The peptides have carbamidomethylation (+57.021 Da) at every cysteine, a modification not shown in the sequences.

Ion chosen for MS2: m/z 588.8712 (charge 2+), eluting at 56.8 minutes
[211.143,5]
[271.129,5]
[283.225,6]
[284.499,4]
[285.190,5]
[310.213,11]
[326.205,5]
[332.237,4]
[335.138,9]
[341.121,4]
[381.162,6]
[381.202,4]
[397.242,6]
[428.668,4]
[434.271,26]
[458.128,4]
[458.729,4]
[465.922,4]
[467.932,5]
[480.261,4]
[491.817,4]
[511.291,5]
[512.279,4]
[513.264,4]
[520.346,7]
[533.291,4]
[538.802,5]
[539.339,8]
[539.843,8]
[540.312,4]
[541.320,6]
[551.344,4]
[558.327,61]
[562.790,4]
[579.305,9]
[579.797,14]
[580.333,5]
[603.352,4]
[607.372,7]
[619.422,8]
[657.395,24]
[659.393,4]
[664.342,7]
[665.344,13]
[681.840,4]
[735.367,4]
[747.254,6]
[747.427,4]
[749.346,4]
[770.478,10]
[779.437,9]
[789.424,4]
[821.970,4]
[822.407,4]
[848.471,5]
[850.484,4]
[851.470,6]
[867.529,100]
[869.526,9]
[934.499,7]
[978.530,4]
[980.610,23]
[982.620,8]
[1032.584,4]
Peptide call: VPLPIVPTVNK
Confidence in the match: 99%
Runners-up: none
Formula: C56H97N13O14
Explained intensity: 52%
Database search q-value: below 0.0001
Fragment assignments: 558.33 [y5], 657.40 [y6], 770.48 [y7], 867.53 [y8], 434.27 [y8^2], 980.61 [y9], 539.34 [y10^2], 310.21 [b3], 520.35 [b5], 619.42 [b6], 540.31 [y5-H2O], 211.14 [int(PL)], 539.84 [y10^2 isotope]

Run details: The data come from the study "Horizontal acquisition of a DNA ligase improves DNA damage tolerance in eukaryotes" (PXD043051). Sample source (organism): Adineta vaga. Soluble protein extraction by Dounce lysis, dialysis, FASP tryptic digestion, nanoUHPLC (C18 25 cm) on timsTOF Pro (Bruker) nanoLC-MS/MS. Sample conditions: material: whole animal soluble protein extract. The protein sample was treated with trypsin for digestion. The measurements were made on timsTOF Pro.